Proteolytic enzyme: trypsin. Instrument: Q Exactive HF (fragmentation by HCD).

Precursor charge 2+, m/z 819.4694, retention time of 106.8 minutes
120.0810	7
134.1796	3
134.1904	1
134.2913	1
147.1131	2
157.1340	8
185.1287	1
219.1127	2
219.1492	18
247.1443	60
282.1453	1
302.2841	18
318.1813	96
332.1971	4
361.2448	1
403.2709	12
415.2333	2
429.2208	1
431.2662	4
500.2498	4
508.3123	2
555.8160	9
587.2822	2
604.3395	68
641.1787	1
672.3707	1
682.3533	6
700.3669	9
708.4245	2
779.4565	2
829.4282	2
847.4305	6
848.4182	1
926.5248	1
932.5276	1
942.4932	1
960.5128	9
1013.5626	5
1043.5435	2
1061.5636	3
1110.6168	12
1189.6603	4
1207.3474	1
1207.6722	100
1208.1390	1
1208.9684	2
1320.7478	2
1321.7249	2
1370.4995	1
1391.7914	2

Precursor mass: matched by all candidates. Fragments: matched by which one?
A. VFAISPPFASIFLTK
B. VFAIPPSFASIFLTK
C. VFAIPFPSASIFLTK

Best fit: B

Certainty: 99%
Ion assignments:
147.1131: y1
361.2448: y3
508.3123: y4
708.4245: y6
779.4565: y7
926.5248: y8
1013.5626: y9
1110.6168: y10
555.8160: y10 2+
1207.6722: y11
604.3395: y11 2+
1320.7478: y12
1391.7914: y13
247.1443: b2
318.1813: b3
431.2662: b4
1189.6603: y11-H2O
219.1492: a2
403.2709: a4
157.1340: int. AI-CO
185.1287: int. AI
219.1127: int. FA
282.1453: int. PPS
332.1971: int. FAI
500.2498: int. PPSFA
587.2822: int. PPSFAS
120.0810: imm. F